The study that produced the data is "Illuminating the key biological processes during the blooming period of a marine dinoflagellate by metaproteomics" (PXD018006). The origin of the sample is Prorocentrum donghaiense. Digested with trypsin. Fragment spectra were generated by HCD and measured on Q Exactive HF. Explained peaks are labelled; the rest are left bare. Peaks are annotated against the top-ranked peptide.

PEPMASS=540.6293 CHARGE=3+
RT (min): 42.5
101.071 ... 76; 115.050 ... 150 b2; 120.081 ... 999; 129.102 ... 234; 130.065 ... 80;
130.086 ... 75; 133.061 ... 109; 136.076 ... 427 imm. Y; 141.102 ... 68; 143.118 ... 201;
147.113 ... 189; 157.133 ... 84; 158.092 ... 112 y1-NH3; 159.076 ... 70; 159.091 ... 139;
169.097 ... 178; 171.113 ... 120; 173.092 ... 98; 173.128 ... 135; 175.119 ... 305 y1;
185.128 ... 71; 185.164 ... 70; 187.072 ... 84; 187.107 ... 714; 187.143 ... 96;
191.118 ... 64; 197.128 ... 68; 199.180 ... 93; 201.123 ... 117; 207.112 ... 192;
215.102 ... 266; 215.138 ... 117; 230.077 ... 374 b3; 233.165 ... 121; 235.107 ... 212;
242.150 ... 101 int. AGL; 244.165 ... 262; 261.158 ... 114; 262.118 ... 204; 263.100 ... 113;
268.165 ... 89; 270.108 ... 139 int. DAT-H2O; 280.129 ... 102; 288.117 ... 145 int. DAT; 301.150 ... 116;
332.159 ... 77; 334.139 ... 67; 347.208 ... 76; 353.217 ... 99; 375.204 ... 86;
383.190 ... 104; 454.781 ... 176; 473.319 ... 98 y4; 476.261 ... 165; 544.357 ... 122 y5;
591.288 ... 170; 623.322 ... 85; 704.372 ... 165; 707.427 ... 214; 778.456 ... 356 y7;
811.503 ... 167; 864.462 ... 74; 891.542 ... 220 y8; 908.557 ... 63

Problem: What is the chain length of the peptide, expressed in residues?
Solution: The peptide has 16 residues.

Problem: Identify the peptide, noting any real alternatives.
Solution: GGDVDATLLAYAGLKR [very high]

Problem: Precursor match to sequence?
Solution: m/z calculated: 540.6299. Resulting error: -1.1 ppm.

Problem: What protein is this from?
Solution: hydroxymethylbilane synthase (PCOR1329_LOCUS19190, A0ABN9RB04, Prorocentrum cordatum), residues 294 to 309 (shared; other genes: 1).

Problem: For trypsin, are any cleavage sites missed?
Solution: The peptide has 1, after K15.